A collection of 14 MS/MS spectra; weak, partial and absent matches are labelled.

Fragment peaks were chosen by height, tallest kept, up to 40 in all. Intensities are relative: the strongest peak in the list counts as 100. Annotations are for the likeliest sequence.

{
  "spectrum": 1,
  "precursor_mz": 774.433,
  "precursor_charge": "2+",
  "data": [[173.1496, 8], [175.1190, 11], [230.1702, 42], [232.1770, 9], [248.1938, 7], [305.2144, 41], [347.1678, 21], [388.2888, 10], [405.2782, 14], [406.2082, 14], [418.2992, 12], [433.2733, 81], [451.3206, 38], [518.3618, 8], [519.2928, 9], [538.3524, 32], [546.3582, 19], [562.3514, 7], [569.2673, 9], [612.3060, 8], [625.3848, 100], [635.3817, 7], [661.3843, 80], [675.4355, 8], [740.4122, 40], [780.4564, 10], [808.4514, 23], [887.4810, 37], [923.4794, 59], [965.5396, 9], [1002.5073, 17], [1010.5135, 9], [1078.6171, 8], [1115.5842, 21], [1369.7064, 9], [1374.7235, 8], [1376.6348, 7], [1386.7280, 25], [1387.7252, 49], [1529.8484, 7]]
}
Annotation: 305.21 (whole tag); 405.28 (a1); 433.27 (b1); 451.32 (y1); 518.36 (a2); 538.35 (y2); 546.36 (b2); 625.38 (y3); 661.38 (b3); 740.41 (y4); 780.46 (a4); 808.45 (b4); 887.48 (y5); 923.48 (b5); 1002.51 (y6); 1010.51 (b6); 1115.58 (y7)
Best match: [+304.2071]-QLDFN[+0.9840]SSK[+304.2071] - near certain
Chemical formula: C56[13C]14H112N12[15N]4O22
Share of listed intensity explained: 68%
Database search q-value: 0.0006

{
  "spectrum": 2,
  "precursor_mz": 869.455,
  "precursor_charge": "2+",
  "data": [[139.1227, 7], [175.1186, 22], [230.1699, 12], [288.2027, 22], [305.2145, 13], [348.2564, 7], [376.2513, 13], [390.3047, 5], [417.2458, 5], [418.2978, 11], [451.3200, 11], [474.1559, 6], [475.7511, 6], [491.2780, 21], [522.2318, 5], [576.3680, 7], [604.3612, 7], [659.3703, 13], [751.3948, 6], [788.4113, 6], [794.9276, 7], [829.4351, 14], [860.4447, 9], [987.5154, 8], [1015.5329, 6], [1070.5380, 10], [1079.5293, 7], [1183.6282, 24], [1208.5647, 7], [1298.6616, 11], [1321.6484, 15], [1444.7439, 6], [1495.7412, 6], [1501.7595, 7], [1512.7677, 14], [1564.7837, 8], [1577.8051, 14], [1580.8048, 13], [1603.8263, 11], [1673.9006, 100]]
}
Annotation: 175.12 (y1); 288.20 (y2); 305.21 (whole tag); 348.26 (a1); 376.25 (b1); 417.25 (y3); 491.28 (b2); 576.37 (a3); 604.36 (b3); 659.37 (y5); 751.39 (b4); 788.41 (y6); 860.44 (p-18^2); 987.52 (y8); 1015.53 (b7-64); 1070.54 (y9-64); 1079.53 (b7); 1183.63 (y10-64); 1298.66 (y11-64); 1321.65 (b9)
Best match: [+304.2071]-AN[+0.9840]LM[+15.9949]QAEIEELR - near certain
Chemical formula: C67[13C]7H125N17[15N]2O26S
Share of listed intensity explained: 46%
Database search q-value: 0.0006

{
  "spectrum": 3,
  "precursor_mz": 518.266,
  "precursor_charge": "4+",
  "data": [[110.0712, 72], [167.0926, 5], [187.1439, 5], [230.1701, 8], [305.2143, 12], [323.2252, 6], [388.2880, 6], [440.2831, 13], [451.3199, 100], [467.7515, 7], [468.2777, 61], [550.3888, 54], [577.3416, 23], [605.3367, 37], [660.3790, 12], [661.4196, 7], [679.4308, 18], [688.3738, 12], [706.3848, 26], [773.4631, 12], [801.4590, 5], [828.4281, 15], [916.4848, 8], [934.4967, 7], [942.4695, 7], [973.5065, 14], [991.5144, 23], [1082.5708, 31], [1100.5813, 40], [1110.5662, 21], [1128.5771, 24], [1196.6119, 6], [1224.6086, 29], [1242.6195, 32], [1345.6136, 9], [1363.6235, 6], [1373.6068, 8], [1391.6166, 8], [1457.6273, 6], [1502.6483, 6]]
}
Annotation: 110.07 (Imm-H); 305.21 (whole tag); 440.28 (a1); 451.32 (y1); 467.75 (b5^2); 468.28 (b1); 550.39 (y2); 577.34 (a2); 605.34 (b2); 661.42 (y3-18); 679.43 (y3); 688.37 (b3-18); 706.38 (b3); 801.46 (b4-18); 828.43 (y4); 916.48 (b5-18); 934.50 (b5); 942.47 (y5); 973.51 (b6-18); 991.51 (b6); 1100.58 (a7); 1110.57 (b7-18); 1128.58 (b7); 1224.61 (b8-18); 1242.62 (b8); 1363.62 (a9); 1373.61 (b9-18); 1391.62 (b9); 1502.65 (b10-18)
Best match: [+304.2071]-YHTIN[+0.9840]GHNC[+45.9877]EVK[+304.2071] - very likely

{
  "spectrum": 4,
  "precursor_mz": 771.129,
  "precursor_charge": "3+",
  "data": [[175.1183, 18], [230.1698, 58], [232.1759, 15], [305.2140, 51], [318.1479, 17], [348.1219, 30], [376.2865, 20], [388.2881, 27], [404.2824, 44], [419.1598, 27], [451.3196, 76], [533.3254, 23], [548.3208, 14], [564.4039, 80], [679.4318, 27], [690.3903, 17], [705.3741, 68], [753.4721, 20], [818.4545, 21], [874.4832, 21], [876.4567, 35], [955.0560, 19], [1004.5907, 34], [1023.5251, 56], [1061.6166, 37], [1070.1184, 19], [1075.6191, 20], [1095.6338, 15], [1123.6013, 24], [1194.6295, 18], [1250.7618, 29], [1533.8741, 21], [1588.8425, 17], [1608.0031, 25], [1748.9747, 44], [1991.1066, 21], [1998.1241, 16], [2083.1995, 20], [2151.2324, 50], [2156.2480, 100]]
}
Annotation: nothing assigned
Best match: unassigned

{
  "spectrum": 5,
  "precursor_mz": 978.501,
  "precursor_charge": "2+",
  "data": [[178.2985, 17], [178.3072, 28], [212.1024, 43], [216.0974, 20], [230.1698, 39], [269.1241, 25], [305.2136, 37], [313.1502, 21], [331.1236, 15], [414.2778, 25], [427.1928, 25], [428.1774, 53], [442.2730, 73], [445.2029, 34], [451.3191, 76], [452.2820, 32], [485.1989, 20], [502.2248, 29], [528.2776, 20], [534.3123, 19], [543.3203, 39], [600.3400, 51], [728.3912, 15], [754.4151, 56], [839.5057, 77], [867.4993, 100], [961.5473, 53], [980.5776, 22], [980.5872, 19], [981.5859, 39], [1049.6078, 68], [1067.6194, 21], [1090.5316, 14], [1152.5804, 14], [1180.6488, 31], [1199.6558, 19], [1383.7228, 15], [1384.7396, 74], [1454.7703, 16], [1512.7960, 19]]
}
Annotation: 212.10 (int PN); 216.10 (y2-18); 269.12 (int GPN); 305.21 (whole tag); 313.15 (int PNT); 331.12 (y3-17); 414.28 (a1); 427.19 (y4-18); 428.18 (y4-17); 442.27 (b1); 445.20 (y4); 485.20 (y5-17); 502.22 (y5); 534.31 (b8^2); 543.32 (b2); 600.34 (b3); 754.42 (b5); 839.51 (a6); 867.50 (b6); 980.59 (b7); 1049.61 (b8-18); 1067.62 (b8); 1180.65 (b9-18); 1383.72 (b11); 1454.77 (b12)
Best match: [+304.2071]-HTGPGILSMANAGPNTN - near certain
Chemical formula: C76[13C]7H135N23[15N]2O27S
Share of listed intensity explained: 66%
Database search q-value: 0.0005
Peptide ends: one end was not made by the enzyme

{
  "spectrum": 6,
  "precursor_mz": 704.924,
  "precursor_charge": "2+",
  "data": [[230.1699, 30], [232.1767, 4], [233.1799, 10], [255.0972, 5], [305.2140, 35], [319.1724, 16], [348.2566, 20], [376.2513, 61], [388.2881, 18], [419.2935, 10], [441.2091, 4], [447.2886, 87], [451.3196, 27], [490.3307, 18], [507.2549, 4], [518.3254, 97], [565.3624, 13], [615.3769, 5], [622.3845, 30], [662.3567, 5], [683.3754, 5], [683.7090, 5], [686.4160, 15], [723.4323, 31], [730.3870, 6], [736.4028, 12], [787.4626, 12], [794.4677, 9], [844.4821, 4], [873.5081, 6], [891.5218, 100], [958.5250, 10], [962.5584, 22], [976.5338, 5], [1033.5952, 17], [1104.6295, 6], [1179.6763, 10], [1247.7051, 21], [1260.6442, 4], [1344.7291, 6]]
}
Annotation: 305.21 (whole tag); 348.26 (a1); 376.25 (b1); 419.29 (a2); 441.21 (int PATGN); 447.29 (b2); 451.32 (y1); 490.33 (a3); 518.33 (b3); 565.36 (y2); 615.38 (b4); 622.38 (y3); 686.42 (b5); 723.43 (y4); 787.46 (b6); 794.47 (y5); 844.48 (b7); 873.51 (y6-18); 891.52 (y6); 958.53 (b8); 962.56 (y7); 1033.60 (y8)
Best match: [+304.2071]-AAAPATGNK[+304.2071] - near certain
Chemical formula: C49[13C]14H107N13[15N]4O18
Share of listed intensity explained: 79%
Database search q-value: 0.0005
Peptide ends: one end was not made by the enzyme

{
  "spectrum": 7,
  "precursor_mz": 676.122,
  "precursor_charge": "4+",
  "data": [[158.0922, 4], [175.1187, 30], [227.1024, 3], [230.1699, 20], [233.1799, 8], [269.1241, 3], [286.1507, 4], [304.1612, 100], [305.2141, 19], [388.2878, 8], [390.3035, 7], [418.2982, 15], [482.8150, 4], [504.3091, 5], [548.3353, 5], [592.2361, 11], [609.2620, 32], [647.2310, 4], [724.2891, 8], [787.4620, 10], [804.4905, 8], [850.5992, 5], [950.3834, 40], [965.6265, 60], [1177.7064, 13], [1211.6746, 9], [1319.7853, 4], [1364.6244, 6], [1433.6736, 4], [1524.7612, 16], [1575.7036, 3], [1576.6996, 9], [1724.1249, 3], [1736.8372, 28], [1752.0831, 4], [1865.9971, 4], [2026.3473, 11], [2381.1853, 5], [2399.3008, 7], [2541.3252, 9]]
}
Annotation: 158.09 (y1-17); 175.12 (y1); 227.10 (int PE); 286.15 (y2-18); 304.16 (y2); 305.21 (whole tag); 390.30 (a1); 418.30 (b1); 548.34 (int K[+304.2071]D); 592.24 (y4-17); 609.26 (y4); 647.23 (int PEDW[+3.9949]D); 724.29 (y5); 787.46 (int PDAAK[+304.2071]); 850.60 (b2); 950.38 (y7); 965.63 (b3); 1177.71 (b5); 1319.79 (b7); 1524.76 (y10); 1736.84 (y12); 1752.08 (b8)
Best match: [+304.2071]-IK[+304.2071]DPDAAK[+304.2071]PEDW[+3.9949]DER - very likely
Chemical formula: C100[13C]21H192N24[15N]6O38
Share of listed intensity explained: 77%
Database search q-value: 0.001

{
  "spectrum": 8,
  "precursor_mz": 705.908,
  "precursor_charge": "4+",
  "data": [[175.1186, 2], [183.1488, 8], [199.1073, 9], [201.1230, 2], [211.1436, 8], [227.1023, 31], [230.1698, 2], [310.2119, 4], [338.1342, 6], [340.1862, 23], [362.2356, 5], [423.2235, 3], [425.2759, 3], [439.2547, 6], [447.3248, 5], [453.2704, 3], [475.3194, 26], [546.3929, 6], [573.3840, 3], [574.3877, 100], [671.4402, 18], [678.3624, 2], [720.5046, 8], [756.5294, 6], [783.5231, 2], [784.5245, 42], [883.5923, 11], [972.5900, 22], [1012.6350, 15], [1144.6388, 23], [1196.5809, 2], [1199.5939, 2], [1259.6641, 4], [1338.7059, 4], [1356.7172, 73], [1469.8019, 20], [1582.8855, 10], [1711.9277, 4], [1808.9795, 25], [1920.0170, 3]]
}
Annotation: 175.12 (y1); 183.15 (int PI-28); 199.11 (int EP-28); 211.14 (int PI); 227.10 (int EP); 310.21 (int IVP); 340.19 (int PEI); 362.24 (b1); 439.25 (int PIVE); 447.32 (a2); 453.27 (int PEIL); 475.32 (b2); 546.39 (a3); 574.39 (b3); 671.44 (b4); 720.50 (y3); 756.53 (a5); 784.52 (b5); 883.59 (b6); 972.59 (y5); 1012.64 (b7); 1144.64 (y7); 1259.66 (y8); 1338.71 (y9-18); 1356.72 (y9); 1469.80 (y10); 1582.89 (y11); 1711.93 (y12); 1808.98 (y13); 1920.02 (y14-18)
Best match: [+304.2071]-GIVPIVEPEILPDGDHDLK[+304.2071]R - near certain
Chemical formula: C115[13C]14H212N28[15N]4O37
Share of listed intensity explained: 95%
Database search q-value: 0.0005
Peptide ends: one end was not made by the enzyme

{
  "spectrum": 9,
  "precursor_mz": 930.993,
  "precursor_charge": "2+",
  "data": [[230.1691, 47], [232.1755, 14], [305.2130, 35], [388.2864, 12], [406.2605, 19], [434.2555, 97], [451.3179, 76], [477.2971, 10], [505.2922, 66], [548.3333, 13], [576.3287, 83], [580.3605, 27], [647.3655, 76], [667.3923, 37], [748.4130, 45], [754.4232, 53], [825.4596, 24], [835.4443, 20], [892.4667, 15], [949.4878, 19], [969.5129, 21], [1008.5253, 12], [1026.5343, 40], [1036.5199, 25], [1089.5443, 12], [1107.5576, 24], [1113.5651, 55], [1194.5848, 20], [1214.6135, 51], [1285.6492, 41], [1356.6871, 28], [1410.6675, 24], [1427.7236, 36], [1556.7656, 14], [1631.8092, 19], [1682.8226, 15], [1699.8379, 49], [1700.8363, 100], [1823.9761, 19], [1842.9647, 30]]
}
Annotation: 305.21 (whole tag); 406.26 (a1); 434.26 (b1); 451.32 (y1); 477.30 (a2); 505.29 (b2); 548.33 (a3); 576.33 (b3); 580.36 (y2); 647.37 (b4); 667.39 (y3); 748.41 (b5); 754.42 (y4); 825.46 (y5); 835.44 (b6); 892.47 (b7); 949.49 (b8); 969.51 (y7); 1008.53 (y8-18); 1026.53 (y8); 1036.52 (b9); 1089.54 (b10-18); 1107.56 (b10); 1113.57 (y9); 1194.58 (b11); 1214.61 (y10); 1285.65 (y11); 1356.69 (y12); 1410.67 (b13); 1427.72 (y13)
Best match: [+304.2071]-EAAATSGGSASSEK[+304.2071] - near certain
Chemical formula: C64[13C]14H131N17[15N]4O30
Share of listed intensity explained: 78%
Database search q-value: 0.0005
Peptide ends: one end was not made by the enzyme

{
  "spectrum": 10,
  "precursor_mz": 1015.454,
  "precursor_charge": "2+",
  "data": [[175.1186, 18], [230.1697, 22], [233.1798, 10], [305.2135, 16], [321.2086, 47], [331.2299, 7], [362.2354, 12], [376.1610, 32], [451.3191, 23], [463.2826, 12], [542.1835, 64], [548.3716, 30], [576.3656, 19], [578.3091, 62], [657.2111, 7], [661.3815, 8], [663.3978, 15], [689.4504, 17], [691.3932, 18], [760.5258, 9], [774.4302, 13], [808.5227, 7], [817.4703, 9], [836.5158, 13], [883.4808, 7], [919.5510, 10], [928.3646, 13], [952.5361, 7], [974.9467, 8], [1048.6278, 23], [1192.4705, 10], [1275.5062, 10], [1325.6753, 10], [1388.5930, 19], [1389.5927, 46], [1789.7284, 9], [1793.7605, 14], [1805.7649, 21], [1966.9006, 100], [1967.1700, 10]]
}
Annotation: 175.12 (y1); 305.21 (whole tag); 362.24 (b1); 376.16 (y2-17); 463.28 (b2); 542.18 (y3); 578.31 (b3); 657.21 (y4); 663.40 (a4); 691.39 (b4); 774.43 (b5-64); 928.36 (y7); 1192.47 (y9); 1275.51 (y10-64); 1388.59 (y11-64)
Best match: [+304.2071]-GTDIM[+15.9949]YTGTLDC[+45.9877]W[+31.9898]R - toss-up

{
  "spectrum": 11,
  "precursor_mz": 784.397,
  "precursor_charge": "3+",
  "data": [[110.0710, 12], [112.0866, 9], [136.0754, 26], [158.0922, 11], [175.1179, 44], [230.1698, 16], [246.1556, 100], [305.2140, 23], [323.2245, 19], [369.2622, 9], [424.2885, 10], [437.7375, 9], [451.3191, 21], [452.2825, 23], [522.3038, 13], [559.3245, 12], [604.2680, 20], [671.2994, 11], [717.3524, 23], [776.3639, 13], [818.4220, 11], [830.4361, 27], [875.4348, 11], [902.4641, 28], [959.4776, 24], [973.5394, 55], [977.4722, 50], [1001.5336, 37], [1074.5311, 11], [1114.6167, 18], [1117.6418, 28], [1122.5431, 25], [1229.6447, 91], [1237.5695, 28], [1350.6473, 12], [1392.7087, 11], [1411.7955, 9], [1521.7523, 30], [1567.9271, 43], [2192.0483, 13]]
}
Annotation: 112.09 (Imm-R-17); 136.08 (Imm-Y); 158.09 (y1-17); 175.12 (y1); 246.16 (y2); 305.21 (whole tag); 604.27 (y5); 717.35 (y6); 830.44 (y7); 902.46 (b6); 959.48 (y8); 973.54 (a7); 1001.53 (b7); 1114.62 (b8); 1122.54 (y9); 1229.64 (b9); 1237.57 (y10); 1350.65 (y11); 1392.71 (b10); 1521.75 (b11)
Best match: [+304.2071]-RAED[-18.0106]GSVIDYELIDQDAR - long shot / [+304.2071]-RAE[-18.0106]DGSVIDYELIDQDAR - long shot / [+304.2071]-RAEDGS[-18.0106]VIDYELIDQDAR - long shot

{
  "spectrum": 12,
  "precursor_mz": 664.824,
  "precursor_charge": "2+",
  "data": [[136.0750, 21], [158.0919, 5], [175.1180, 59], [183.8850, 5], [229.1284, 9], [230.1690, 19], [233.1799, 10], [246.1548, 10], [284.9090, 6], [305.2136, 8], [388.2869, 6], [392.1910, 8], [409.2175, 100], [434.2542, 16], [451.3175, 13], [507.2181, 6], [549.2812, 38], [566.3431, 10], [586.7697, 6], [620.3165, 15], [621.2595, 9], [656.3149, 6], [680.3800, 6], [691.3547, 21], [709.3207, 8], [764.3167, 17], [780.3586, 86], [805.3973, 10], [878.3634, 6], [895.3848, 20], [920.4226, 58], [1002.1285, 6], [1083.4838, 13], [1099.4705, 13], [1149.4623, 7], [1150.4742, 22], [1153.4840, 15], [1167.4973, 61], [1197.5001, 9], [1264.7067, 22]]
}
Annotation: 136.08 (Imm-Y); 158.09 (y1-17); 175.12 (y1); 229.13 (y2-17); 246.15 (y2); 305.21 (whole tag); 392.19 (y3-17); 409.22 (y3); 434.25 (b1); 507.22 (y4-17); 549.28 (b2); 620.32 (b3); 621.26 (y5-17); 691.35 (b4); 709.32 (y6); 780.36 (y7); 805.40 (b5); 878.36 (y8-17); 895.38 (y8); 920.42 (b6); 1083.48 (b7)
Best match: [+304.2071]-EDAANN[+0.9840]YAR - near certain
Chemical formula: C49[13C]7H86N14[15N]2O21
Share of listed intensity explained: 67%
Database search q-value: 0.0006

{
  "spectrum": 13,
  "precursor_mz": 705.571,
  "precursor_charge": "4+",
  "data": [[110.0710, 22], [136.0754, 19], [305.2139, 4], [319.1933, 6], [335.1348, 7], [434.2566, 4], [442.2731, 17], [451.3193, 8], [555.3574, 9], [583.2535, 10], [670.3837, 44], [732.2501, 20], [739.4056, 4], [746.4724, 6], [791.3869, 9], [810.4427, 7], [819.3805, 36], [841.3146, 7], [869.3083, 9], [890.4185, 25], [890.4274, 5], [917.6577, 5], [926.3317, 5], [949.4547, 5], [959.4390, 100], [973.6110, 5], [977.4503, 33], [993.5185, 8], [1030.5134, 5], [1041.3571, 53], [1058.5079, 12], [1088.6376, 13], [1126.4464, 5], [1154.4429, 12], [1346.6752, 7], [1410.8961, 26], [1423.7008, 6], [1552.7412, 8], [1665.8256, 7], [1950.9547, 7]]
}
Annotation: 110.07 (Imm-H); 305.21 (whole tag); 434.26 (b1); 451.32 (y1); 583.25 (b2); 732.25 (b3); 746.47 (y4); 841.31 (a4); 869.31 (b4); 926.33 (b5); 973.61 (y6); 1041.36 (b6); 1088.64 (y7); 1126.45 (a7); 1154.44 (b7); 1423.70 (y10); 1552.74 (y11); 1665.83 (y12); 1950.95 (y15)
Best match: [+304.2071]-EC[+45.9877]C[+45.9877]HGDLLEC[+45.9877]ADDRAE[-18.0106]LAK[+304.2071] - long shot

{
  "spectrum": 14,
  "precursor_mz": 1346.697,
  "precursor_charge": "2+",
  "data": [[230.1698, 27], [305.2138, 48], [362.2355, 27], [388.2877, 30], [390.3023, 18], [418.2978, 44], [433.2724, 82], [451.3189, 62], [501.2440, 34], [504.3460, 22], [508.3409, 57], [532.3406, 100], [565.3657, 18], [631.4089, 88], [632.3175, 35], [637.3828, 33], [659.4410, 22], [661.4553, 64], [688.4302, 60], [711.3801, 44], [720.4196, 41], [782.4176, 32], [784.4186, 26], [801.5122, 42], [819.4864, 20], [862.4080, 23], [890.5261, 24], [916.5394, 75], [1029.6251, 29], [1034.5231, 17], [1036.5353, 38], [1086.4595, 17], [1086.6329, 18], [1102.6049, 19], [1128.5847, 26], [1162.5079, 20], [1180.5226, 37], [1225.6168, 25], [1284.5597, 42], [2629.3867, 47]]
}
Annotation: 305.21 (whole tag); 362.24 (b1); 433.27 (b2); 451.32 (y1); 504.35 (a3); 508.34 (y2); 532.34 (b3); 631.41 (b4); 637.38 (y3); 688.43 (b5); 720.42 (y4-64); 784.42 (y4); 801.51 (b6); 819.49 (y5-64); 890.53 (y6-64); 916.54 (b7); 1029.63 (b8); 1225.62 (y9-64)
Best match: [+304.2071]-GAVVGIDLGTTN[+0.9840]SC[+45.9877]VAVM[+15.9949]EGK[+304.2071] - very likely

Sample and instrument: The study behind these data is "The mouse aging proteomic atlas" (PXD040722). Sampled organism(s): Mus musculus. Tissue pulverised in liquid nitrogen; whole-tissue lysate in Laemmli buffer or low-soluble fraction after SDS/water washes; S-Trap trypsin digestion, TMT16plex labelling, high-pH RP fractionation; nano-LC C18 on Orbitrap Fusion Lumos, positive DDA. The proteins were cleaved with trypsin. The experiment used Orbitrap Fusion Lumos as its mass spectrometer.